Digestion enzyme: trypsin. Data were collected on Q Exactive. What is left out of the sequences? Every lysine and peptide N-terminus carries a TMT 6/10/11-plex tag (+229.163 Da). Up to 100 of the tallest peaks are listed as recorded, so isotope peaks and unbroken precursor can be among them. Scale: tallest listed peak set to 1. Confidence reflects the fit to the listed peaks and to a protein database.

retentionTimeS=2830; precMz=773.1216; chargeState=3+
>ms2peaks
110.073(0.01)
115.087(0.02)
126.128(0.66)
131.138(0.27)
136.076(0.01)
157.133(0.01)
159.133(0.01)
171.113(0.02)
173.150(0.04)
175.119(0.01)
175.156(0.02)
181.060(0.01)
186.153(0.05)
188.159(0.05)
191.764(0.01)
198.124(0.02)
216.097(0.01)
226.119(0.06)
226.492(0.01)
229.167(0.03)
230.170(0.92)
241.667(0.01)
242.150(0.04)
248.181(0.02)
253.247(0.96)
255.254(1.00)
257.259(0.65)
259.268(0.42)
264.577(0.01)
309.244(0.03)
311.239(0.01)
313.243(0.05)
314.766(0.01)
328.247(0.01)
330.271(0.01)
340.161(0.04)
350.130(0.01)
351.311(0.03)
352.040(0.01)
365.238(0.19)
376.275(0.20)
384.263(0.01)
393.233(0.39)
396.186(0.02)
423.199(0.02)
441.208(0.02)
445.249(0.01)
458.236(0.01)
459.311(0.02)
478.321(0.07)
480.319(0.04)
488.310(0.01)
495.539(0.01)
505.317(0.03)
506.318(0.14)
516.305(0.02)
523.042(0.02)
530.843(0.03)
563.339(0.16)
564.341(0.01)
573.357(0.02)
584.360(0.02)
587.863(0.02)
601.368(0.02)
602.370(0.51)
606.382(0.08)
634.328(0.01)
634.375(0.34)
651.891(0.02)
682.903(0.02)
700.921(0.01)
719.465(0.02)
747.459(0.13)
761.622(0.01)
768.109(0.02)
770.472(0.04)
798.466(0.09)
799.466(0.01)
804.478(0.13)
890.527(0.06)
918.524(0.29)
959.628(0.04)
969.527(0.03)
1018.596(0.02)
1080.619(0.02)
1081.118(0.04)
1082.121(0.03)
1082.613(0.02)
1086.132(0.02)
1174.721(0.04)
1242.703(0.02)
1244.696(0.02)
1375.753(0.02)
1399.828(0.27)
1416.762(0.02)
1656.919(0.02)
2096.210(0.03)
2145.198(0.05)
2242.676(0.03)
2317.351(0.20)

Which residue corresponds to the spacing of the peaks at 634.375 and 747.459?
With a residue mass of 113.084, leucine or isoleucine (L/I) matches the gap of 113.084.

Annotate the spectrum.
126.128 is reporter, 131.138 is reporter, 136.076 is imm. Y, 230.170 is whole tag, 242.150 is internal-IGA, 340.161 is internal-NPQ, 365.238 is a1, 376.275 is y1, 393.233 is b1, 441.208 is internal-PQNT, 478.321 is a2, 480.319 is y4²⁺, 488.310 is b2-H2O, 505.317 is y2, 506.318 is b2, 530.843 is y5²⁺, 563.339 is b3, 564.341 is b3 isotope, 573.357 is internal-NTK, 584.360 is y3-H2O, 587.863 is y6²⁺, 602.370 is y3, 606.382 is a4, 634.375 is b4, 651.891 is y7²⁺, 719.465 is a5, 747.459 is b5, 798.466 is internal-PQNTK, 799.466 is internal-PQNTK isotope, 804.478 is b6, 890.527 is a7, 918.524 is b7, 959.628 is y4, 1174.721 is y6, 1399.828 is y8, 2317.351 is precursor

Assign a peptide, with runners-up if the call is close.
#1 YIGALGNPQNTKPEK: high

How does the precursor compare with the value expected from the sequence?
Referenced to the computed m/z of 773.1209, the error is +0.8 ppm.

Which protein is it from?
SOUL heme-binding family protein (KIW84_076631, A0A9D4VYD1, Pisum sativum), residues 88 to 102.